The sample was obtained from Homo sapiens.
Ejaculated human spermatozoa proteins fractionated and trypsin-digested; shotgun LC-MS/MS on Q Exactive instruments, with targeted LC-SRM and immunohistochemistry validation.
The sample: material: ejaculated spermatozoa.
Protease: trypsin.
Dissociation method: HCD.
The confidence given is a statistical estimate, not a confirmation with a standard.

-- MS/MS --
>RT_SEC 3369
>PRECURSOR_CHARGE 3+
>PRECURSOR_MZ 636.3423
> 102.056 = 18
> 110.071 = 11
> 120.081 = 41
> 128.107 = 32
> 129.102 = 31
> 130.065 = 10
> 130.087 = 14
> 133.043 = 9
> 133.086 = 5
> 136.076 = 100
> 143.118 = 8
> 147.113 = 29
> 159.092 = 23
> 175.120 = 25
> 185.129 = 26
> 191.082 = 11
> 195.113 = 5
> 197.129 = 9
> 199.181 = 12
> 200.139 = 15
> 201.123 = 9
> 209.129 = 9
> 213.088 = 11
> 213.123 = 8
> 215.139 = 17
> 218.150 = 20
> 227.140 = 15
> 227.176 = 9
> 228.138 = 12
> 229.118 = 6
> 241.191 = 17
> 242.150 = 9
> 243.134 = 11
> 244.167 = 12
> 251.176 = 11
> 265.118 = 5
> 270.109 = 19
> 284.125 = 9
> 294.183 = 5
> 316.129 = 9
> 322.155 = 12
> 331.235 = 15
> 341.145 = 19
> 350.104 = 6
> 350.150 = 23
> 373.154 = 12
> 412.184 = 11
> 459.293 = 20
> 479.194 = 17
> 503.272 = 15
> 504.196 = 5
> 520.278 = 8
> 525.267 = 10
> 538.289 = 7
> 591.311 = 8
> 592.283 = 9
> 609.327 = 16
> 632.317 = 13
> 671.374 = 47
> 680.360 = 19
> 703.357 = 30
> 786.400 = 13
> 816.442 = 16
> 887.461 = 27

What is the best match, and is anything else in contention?
[+42.0106]-LLGPDAAINLTDPDGALAK (prob. 0.99)

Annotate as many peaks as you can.
147.113	y1
218.150	y2
331.235	y3
459.293	y5
671.374	y7
786.400	y8
538.289	b5
609.327	b6
680.360	b7
129.102	y1-H2O
130.087	y1-NH3
200.139	y2-H2O
201.123	y2-NH3
251.176	b2-H2O
520.278	b5-H2O
591.311	b6-H2O
128.107	a1
241.191	a2
242.150	int GAL
270.109	int GPD
284.125	int PDA
341.145	int GPDA
525.267	int PDGALA

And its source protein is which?
Dynactin subunit 2 (DCTN2, Q13561), residues 157 to 175.

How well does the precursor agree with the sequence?
Compared with the calculated m/z (636.3422), the error amounts to +0.2 ppm.

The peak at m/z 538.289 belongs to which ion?
Peak at m/z 538.289, assigned b5: the first 5 residues (LLGPD), charge 1+.